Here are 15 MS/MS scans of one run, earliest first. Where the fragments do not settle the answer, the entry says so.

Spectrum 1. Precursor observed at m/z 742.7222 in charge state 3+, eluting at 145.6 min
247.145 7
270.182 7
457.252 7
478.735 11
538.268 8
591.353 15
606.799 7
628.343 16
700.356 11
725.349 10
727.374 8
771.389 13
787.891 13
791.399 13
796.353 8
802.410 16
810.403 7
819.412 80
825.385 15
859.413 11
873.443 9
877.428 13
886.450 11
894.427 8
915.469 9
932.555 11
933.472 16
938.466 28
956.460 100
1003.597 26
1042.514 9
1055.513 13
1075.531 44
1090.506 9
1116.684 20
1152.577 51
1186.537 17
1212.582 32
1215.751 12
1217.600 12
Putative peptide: VFIIDPSGAIHHINNSTYAR with an M+1 precursor 0.90
Formula: C100H153N29O29; Calculated mass: 2224.1389 Da; Bonds covered: 8 of 19; Source protein: phosphatidate phosphatase (BN1205_024900, A0A0F7V1Z0)
Fragment ions: [(247.15, "b2"), (538.27, "y9²⁺"), (606.80, "y10²⁺"), (727.37, "y13²⁺"), (810.40, "y15-H2O²⁺"), (819.41, "y15²⁺"), (825.39, "y7"), (933.47, "y17²⁺"), (938.47, "y8"), (1075.53, "y9"), (1212.58, "y10")]

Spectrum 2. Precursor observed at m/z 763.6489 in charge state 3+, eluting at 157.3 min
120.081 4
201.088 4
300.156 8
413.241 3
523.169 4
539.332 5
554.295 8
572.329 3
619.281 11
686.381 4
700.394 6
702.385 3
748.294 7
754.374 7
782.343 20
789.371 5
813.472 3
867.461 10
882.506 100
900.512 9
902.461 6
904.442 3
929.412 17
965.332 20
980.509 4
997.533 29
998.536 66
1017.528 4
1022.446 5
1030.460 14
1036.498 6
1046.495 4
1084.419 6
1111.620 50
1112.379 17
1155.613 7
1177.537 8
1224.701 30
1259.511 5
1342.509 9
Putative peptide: C[Carbamidomethyl]N[Ammonia-loss]QHPQC[Carbamidomethyl]GFFTFYSNENR 0.25; or C[Carbamidomethyl]NQ[Ammonia-loss]HPQC[Carbamidomethyl]GFFTFYSNENR 0.10
The fragments leave the site open.
Fragment ions, assuming the first: [(120.08, "Imm-F"), (523.17, "b4"), (619.28, "y5"), (748.29, "b6"), (782.34, "y6"), (929.41, "y7"), (965.33, "b8"), (1030.46, "y8"), (1177.54, "y9"), (1342.51, "b11-H2O")]

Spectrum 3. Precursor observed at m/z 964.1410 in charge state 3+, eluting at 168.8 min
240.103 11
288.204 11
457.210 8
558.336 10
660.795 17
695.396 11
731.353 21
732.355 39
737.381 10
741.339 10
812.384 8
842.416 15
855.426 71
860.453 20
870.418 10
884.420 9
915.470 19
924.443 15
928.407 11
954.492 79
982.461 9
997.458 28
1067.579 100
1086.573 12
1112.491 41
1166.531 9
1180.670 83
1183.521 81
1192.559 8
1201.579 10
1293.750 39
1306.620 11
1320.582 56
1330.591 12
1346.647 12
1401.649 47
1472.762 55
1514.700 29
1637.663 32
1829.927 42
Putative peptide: QTGVTAEC[Carbamidomethyl]NVGNDSYIILVC[Carbamidomethyl]HGNVIR with an M+1 precursor 0.85
Formula: C121H197N37O41S2; Calculated mass: 2888.3909 Da; Bonds covered: 9 of 25; Source protein: Serine/threonine-protein phosphatase PGAM5, mitochondrial (BN1205_053330, B9PYX4)
Fragment ions: [(288.20, "y2"), (558.34, "y5"), (695.40, "y6"), (855.43, "y7"), (915.47, "y16²⁺"), (954.49, "y8"), (1067.58, "y9"), (1166.53, "b21²⁺"), (1180.67, "y10"), (1293.75, "y11"), (1829.93, "y16")]

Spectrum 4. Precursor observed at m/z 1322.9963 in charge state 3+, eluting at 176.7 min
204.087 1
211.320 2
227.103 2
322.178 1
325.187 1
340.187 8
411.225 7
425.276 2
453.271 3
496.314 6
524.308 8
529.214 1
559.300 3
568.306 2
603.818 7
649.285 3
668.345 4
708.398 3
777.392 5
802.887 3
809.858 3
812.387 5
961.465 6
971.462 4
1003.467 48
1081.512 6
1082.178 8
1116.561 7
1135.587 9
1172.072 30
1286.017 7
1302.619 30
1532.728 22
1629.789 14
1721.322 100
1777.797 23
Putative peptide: LPELAPSPTASAAESSLPVAGVAASSATEGELPEKEESER with an M+2 precursor 0.90
Formula: C168H274N44O66; Calculated mass: 3963.9437 Da; Bonds covered: 12 of 39; Source protein: Uncharacterized protein (BN1205_107130, A0A0F7V628)
Fragment ions: [(227.10, "internal PE"), (322.18, "b3-H2O"), (325.19, "internal PVAG"), (340.19, "b3"), (411.23, "internal PELA"), (425.28, "a4"), (453.27, "b4"), (496.31, "a5"), (524.31, "b5"), (649.29, "y5"), (708.40, "b7"), (1003.47, "y8"), (1116.56, "y9"), (1135.59, "b12"), (1172.07, "y23²⁺"), (1302.62, "y11"), (1532.73, "y13"), (1721.32, "y35²⁺"), (1777.80, "y16")]

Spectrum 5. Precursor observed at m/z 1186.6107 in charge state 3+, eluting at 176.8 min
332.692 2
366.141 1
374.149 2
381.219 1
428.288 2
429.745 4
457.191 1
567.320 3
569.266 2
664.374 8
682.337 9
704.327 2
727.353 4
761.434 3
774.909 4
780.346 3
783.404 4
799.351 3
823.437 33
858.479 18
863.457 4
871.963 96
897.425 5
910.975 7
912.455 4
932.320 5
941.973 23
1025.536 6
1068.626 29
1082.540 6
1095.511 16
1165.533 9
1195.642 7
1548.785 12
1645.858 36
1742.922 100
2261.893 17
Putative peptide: LQGASGPAGATASGATTAETLPPPQQVALETLQHER with an M+2 precursor 0.60
Fragment ions: [(774.91, "y13²⁺"), (783.40, "y6"), (823.44, "y14²⁺"), (863.46, "y15-NH3²⁺"), (871.96, "y15²⁺"), (912.46, "y7"), (1025.54, "y8"), (1195.64, "y10"), (1645.86, "y14"), (1742.92, "y15")]

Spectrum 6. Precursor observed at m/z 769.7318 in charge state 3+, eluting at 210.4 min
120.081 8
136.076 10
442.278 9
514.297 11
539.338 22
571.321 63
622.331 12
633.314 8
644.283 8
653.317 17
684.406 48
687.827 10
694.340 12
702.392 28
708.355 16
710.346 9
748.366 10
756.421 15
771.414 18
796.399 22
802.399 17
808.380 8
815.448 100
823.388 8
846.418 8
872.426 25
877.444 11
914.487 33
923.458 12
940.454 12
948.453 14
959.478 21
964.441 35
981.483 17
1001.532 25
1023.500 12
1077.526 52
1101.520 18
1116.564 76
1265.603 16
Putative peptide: KKEEGGGDYLLDSVMLGPIER with an M+1 precursor 0.90
Formula: C100H164N26O34S; Calculated mass: 2305.1624 Da; Bonds covered: 8 of 20
Fragment ions: [(136.08, "Imm-Y"), (514.30, "y4"), (571.32, "y5"), (653.32, "b12²⁺"), (684.41, "y6"), (687.83, "b13-H2O²⁺"), (802.40, "y14-NH3²⁺"), (815.45, "y7"), (964.44, "b9"), (1077.53, "b10"), (1116.56, "y10")]

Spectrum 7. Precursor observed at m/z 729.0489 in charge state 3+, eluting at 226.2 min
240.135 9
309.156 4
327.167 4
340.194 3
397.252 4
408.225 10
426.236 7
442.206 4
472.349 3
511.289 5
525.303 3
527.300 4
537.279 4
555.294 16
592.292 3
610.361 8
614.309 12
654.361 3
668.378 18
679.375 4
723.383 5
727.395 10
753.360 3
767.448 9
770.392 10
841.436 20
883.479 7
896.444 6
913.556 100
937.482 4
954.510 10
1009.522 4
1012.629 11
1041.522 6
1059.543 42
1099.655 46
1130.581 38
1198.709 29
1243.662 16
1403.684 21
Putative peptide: TAPVVTNVC[Carbamidomethyl]LAFANIC[Carbamidomethyl]IGHK 0.90
Formula: C96H157N27O27S2; Calculated mass: 2184.1184 Da; Precursor error: +3.0 ppm; Bonds covered: 7 of 19; Peptide ends: one end was not made by the enzyme
Fragment ions: [(511.29, "internal PVVTN"), (610.36, "internal PVVTNV"), (614.31, "y5"), (727.40, "y6"), (841.44, "y7"), (1059.54, "y9"), (1130.58, "y10"), (1243.66, "y11"), (1403.68, "y12")]

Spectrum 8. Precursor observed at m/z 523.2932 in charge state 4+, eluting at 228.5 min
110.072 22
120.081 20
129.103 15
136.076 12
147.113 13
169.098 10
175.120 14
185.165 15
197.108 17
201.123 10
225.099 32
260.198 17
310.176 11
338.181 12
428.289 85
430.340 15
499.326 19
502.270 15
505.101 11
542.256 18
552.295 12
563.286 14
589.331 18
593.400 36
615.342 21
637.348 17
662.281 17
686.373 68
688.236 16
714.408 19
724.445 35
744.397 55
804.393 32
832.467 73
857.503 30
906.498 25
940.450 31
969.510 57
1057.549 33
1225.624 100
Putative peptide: VISHPAGPFTIHFWAPALK with an M+1 precursor 0.90
Formula: C103H149N25O22; Calculated mass: 2088.1309 Da; Bonds covered: 7 of 18; Source protein: Mitochondrial pyruvate carrier (BN1205_044870, B9PU32)
Fragment ions: [(110.07, "Imm-H"), (120.08, "Imm-F"), (129.10, "y1-H2O"), (147.11, "y1"), (185.17, "a2"), (260.20, "y2"), (338.18, "internal ISH"), (428.29, "y4"), (499.33, "y5"), (542.26, "internal HFWA"), (714.41, "y12²⁺"), (832.47, "y7"), (906.50, "b9")]

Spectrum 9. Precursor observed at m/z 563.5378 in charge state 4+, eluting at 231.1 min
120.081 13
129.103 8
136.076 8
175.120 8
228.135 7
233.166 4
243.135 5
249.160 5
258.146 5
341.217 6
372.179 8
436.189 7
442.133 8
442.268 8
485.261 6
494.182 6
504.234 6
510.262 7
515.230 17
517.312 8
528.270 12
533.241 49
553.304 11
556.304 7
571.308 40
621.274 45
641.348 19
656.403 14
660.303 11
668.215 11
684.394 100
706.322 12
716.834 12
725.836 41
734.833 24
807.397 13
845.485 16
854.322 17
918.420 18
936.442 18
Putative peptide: AKLEELVGGLLQQSVEPC[Carbamidomethyl]EK and an aluminium ion in place of three protons (+23.958 Da), position not fixed by the fragments 0.40
Fragment ions: [(129.10, "y1-H2O"), (228.14, "internal GGL"), (243.14, "internal LE"), (258.15, "y2-H2O"), (341.22, "internal GGLL"), (372.18, "internal LEE"), (436.19, "y3"), (442.27, "b4"), (485.26, "internal LEEL"), (515.23, "y4-H2O"), (533.24, "y4"), (553.30, "b5-H2O"), (571.31, "b5"), (621.27, "y10²⁺"), (656.40, "a6"), (684.39, "b6"), (706.32, "y12²⁺"), (725.84, "y13-H2O²⁺"), (734.83, "y13²⁺"), (854.32, "y7-H2O")]

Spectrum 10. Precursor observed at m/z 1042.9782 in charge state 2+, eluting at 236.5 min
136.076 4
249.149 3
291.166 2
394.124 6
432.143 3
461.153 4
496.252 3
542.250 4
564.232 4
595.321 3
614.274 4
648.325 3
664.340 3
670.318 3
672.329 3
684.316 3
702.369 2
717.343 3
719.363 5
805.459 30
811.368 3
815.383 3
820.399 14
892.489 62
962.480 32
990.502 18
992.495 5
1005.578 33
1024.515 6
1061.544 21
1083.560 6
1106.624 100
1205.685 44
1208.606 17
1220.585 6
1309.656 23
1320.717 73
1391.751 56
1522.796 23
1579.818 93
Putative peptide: SDEEWQTFVAATAEEVGSK with an M+1 precursor 0.98
Formula: C90H134N22O35; Calculated mass: 2082.9382 Da; Bonds covered: 9 of 18; Source protein: Nucleolar protein 9 (BN1205_086490, V4YZN6)
Fragment ions: [(291.17, "y3"), (461.15, "b4"), (648.33, "y6"), (719.36, "y7"), (820.40, "y8"), (962.48, "y10"), (1061.54, "y11"), (1208.61, "y12"), (1309.66, "y13")]

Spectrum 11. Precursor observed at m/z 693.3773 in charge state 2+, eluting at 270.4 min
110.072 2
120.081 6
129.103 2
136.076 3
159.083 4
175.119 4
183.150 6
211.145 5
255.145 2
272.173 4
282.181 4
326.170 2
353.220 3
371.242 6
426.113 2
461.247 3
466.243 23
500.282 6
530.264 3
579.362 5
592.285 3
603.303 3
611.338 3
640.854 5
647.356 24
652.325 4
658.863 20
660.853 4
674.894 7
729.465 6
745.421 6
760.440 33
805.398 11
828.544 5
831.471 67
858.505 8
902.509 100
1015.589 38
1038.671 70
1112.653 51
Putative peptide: SADPLAALFEVPR 0.99
Formula: C63H100N16O19; Calculated mass: 1384.7351 Da; Precursor error: +3.6 ppm; Bonds covered: 10 of 12; Source protein: Bacterial alpha-2-macroglobulin MG10 domain-containing protein (BN1205_038390, B9QNR2); Peptide ends: one end was not made by the enzyme
Fragment ions: [(120.08, "Imm-F"), (175.12, "y1"), (183.15, "internal PL-CO"), (211.15, "internal PL"), (255.15, "y2-NH3"), (272.17, "y2"), (282.18, "internal PLA"), (326.17, "internal DPL"), (353.22, "internal PLAA"), (371.24, "y3"), (500.28, "y4"), (640.85, "y12-H2O²⁺"), (647.36, "y5"), (760.44, "y6"), (831.47, "y7"), (902.51, "y8"), (1015.59, "y9"), (1112.65, "y10")]

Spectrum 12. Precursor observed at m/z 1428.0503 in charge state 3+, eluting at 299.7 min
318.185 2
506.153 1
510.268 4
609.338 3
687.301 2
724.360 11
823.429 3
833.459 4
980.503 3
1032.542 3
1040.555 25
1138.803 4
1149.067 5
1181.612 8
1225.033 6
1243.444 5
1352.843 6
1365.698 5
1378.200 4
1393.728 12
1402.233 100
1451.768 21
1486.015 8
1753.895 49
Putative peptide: FVAVM[Oxidation]ENDTEQVVPGNAAVVDPTKPFSQLSNFGNNFLLR with an M+1 precursor 0.45; or FVAVM[Oxidation]EN[Deamidated]DTEQVVPGNAAVVDPTKPFSQLSNFGNNFLLR 0.10
Either deamidation, or the instrument picked a heavier isotope.
Fragment ions, assuming the first: [(318.19, "b3"), (506.15, "internal M[Oxidation]END"), (510.27, "internal PGNAAV"), (833.46, "y7"), (1040.56, "y18²⁺"), (1181.61, "y10"), (1393.73, "y26-NH3²⁺"), (1402.23, "y26²⁺"), (1451.77, "y27²⁺"), (1753.90, "y15")]

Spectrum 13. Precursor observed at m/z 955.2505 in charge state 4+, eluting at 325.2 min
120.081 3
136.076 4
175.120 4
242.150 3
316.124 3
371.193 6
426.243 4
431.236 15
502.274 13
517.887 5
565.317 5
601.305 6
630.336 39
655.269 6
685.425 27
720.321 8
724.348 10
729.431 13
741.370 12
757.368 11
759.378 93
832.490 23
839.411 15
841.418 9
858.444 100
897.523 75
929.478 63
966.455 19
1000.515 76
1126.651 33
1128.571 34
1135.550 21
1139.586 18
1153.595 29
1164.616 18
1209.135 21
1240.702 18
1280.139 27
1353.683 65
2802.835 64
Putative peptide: EAVEEDIKQLGLNTLDVQHQLTTLQAAVEQAGQAR with an M+1 precursor 0.50; or EAVEEDIKQLGLNTLDVQHQ[Deamidated]LTTLQAAVEQAGQAR 0.15; or EAVEEDIKQLGLNTLDVQ[Deamidated]HQLTTLQAAVEQAGQAR 0.15; or EAVEEDIKQLGLN[Deamidated]TLDVQHQLTTLQAAVEQAGQAR 0.10
Either deamidation, or the instrument picked a heavier isotope.
Fragment ions, assuming the first: [(175.12, "y1"), (242.15, "internal QL"), (371.19, "internal AAVE"), (431.24, "y4"), (502.27, "y5"), (630.34, "y6"), (655.27, "b6-H2O"), (741.37, "y7-H2O"), (759.38, "y7"), (841.42, "y8-NH3"), (858.44, "y8"), (929.48, "y9"), (1000.52, "y10"), (1128.57, "y11"), (1280.14, "b23-NH3²⁺")]

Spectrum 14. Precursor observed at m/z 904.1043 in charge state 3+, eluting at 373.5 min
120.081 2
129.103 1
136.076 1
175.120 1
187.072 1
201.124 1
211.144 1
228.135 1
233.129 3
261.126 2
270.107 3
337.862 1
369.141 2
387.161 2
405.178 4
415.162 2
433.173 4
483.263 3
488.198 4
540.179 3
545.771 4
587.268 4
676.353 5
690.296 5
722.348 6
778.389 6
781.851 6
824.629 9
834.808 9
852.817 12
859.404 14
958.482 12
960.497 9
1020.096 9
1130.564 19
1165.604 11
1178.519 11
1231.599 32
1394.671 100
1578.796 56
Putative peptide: DGPYITGEEAVAIYTTAVHW[Dioxidation]LESR 0.35
Fragment ions: [(136.08, "Imm-Y"), (175.12, "y1"), (187.07, "internal GE"), (233.13, "internal PY-CO"), (261.13, "internal PY"), (270.11, "b3"), (405.18, "a4"), (415.16, "b4-H2O"), (433.17, "b4"), (722.35, "y5"), (859.40, "y6"), (958.48, "y7"), (1130.56, "y9"), (1231.60, "y10"), (1394.67, "y11"), (1578.80, "y13")]

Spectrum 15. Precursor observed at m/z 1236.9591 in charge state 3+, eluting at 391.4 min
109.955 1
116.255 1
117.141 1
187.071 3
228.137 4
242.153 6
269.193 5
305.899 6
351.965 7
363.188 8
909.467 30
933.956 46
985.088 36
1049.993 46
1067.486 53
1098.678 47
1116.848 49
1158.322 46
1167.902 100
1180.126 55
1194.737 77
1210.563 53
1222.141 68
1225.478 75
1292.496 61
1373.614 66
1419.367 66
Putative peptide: QLLQVYGLEETLQGVENLAAYYGEDFGTQLSEK with an M+3 precursor 0.55
Fragment ions: [(242.15, "b2"), (363.19, "y3"), (909.47, "y8"), (1067.49, "y19²⁺"), (1210.56, "y11"), (1373.61, "y12")]

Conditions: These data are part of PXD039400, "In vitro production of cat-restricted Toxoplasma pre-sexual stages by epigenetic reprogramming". The study covers Homo sapiens and Toxoplasma gondii RH. The study tests whether the transcription factors AP2XII-1 and AP2XI-2 repress merozoite genes in Toxoplasma tachyzoites. Human fibroblasts were infected with an RH strain in which both factors carry auxin-inducible degrons. The cells were treated with indole-3-acetic acid for 24, 32 or 48 h or mock-treated, and whole-proteome changes were measured in three biological replicates per condition. Recorded for this sample: strain: RH AP2XII-1 mAID / AP2XI-2 mAID; material: infected human foreskin fibroblast cells; genotype: AP2XII-1 and AP2XI-2 conditional double knockdown (auxin-inducible degron); treatment: indole-3-acetic acid (AP2 depletion); time: 48 h; medium: DMEM with 10% fetal bovine serum. Digestion enzyme: trypsin. The spectra were recorded on Q Exactive HF.